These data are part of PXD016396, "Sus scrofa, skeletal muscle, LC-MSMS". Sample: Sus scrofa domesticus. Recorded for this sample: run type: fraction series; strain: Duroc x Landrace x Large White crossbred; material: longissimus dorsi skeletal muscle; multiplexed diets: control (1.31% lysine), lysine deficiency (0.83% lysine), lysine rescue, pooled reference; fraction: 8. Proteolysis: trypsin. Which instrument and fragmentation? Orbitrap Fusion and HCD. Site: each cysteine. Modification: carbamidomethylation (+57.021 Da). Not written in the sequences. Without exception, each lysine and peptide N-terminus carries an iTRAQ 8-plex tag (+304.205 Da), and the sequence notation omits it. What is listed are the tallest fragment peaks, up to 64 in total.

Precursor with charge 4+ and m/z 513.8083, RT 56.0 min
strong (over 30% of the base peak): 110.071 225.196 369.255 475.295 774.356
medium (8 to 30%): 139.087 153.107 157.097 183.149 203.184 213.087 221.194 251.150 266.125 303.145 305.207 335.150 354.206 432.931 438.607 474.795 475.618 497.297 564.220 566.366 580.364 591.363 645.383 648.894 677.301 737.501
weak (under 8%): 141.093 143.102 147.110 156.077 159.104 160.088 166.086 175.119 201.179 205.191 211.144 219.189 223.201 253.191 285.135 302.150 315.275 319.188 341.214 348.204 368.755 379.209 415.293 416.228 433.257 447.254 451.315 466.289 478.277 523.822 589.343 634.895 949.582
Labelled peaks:
m/z 110.071: H immonium
m/z 166.086: y1
m/z 183.149: PL-CO internal
m/z 211.144: PL internal
m/z 213.087: PD internal
m/z 251.150: LH internal
m/z 266.125: HQ internal
m/z 285.135: y2-H2O
m/z 303.145: y2
m/z 341.214: QLV internal
m/z 369.255: b1++
m/z 416.228: y3
m/z 432.931: b6+++
m/z 447.254: y7++
m/z 466.289: b3-H2O++
m/z 475.295: b3++
m/z 475.618: b7+++
m/z 478.277: HQLV internal
m/z 523.822: b4++
m/z 580.364: b5++
m/z 589.343: PLHQL internal
m/z 648.894: b6++
m/z 737.501: b1
m/z 949.582: b3
Top candidate: KPDPLHQLVLHF - 0.99
Mods: only the fixed ones
Elemental formula: C83[13C]14H154N24[15N]2O22
Error: -4.9 ppm
Cleavages seen: 9 of 11
Observed mass: 2051.204 Da
Specificity: one end was not made by the enzyme
Residues the ladder does not order: P2-D3, L8-V9